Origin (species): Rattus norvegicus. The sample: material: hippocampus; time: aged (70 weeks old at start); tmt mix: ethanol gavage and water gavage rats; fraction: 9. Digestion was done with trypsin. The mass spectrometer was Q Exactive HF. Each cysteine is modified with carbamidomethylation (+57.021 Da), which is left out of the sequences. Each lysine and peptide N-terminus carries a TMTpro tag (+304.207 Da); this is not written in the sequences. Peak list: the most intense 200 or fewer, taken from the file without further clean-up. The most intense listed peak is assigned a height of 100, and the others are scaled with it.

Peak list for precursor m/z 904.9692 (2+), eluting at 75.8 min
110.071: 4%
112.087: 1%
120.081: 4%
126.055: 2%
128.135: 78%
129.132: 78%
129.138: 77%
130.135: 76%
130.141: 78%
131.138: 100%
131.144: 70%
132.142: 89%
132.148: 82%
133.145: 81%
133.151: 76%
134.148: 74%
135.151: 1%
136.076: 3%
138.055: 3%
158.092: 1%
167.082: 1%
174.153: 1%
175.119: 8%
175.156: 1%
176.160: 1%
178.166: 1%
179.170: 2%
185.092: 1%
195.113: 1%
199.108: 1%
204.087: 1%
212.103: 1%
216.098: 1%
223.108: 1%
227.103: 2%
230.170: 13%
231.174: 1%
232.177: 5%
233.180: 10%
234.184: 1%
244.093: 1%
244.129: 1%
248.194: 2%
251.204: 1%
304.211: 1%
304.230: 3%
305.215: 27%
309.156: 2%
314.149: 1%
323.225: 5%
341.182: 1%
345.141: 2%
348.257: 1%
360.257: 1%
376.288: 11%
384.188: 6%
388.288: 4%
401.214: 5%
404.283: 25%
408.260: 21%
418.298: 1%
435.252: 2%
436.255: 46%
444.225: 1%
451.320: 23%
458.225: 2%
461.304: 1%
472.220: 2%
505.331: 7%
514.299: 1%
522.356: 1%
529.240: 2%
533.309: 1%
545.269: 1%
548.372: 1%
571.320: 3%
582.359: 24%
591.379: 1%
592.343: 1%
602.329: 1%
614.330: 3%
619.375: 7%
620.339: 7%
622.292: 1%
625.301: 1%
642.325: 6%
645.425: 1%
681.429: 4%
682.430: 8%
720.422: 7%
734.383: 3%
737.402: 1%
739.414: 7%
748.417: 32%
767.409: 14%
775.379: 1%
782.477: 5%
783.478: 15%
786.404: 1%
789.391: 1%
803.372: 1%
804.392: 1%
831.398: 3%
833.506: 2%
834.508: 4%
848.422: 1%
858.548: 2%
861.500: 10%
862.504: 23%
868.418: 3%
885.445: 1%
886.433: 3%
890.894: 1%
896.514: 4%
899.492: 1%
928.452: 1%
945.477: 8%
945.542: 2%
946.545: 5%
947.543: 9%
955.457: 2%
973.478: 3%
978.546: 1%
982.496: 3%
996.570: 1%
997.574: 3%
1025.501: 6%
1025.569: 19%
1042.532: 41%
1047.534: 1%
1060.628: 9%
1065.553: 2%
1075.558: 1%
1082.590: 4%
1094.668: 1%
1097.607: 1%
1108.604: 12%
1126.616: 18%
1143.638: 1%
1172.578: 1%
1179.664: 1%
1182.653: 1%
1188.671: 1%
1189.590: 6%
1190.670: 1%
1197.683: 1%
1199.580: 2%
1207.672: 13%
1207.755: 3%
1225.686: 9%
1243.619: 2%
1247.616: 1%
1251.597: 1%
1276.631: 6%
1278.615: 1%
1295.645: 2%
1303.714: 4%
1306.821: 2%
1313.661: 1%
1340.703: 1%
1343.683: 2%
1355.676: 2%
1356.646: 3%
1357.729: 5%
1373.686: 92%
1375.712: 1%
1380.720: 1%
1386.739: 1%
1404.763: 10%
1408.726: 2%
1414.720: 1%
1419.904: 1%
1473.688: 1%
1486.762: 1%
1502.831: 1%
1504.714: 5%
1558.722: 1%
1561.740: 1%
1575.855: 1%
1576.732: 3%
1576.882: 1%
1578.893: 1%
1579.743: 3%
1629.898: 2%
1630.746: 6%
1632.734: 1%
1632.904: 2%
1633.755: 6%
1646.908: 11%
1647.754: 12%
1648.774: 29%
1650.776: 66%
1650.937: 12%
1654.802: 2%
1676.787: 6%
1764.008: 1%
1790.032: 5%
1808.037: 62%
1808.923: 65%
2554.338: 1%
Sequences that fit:
  MPSFPPNYGLPER (confidence 99%)
Mods: only the fixed ones
Molecular formula: C77[13C]7H126N18[15N]2O22S
Calculated mass: 1807.9252 Da
Error: -0.7 ppm
Cleavages seen: 11 of 12
Source protein: NADH dehydrogenase [ubiquinone] 1 beta subcomplex subunit 7 (Ndufb7, D3ZLT1)
Taxon: Rattus norvegicus
Order not shown by the fragments: P11-E12
Peak assignments: R-NH3 immonium = 112.087, F immonium = 120.081, reporter ion = 128.135, reporter ion = 129.132, reporter ion = 129.138, reporter ion = 130.135, reporter ion = 130.141, reporter ion = 131.138, reporter ion = 131.144, reporter ion = 132.142, reporter ion = 132.148, reporter ion = 133.145, reporter ion = 133.151, reporter ion = 134.148, reporter ion = 135.151, Y immonium = 136.076, y1-NH3 = 158.092, y1 = 175.119, cleaved tag = 305.215, int(PPN) = 309.156, y3-NH3 = 384.188, y3 = 401.214, a1 = 408.260, b1 = 436.255, int(PPNY) = 472.220, y4 = 514.299, int(PPNYG) = 529.240, b2 = 533.309, int(PNYGL) = 545.269, y5 = 571.320, a3 = 592.343, b3-H2O = 602.329, b3 = 620.339, int(PPNYGL) = 642.325, y6 = 734.383, a4 = 739.414, b4 = 767.409, y7-NH3 = 831.398, y7 = 848.422, y8-NH3 = 928.452, y8 = 945.477, y9-NH3 = 1025.501, y9 = 1042.532, b7 = 1075.558, y10-NH3 = 1172.578, y10 = 1189.590, y11 = 1276.631, b9-NH3 = 1278.615, b9 = 1295.645, y12-H2O = 1355.676, y12 = 1373.686, b10 = 1408.726, parent = 1808.923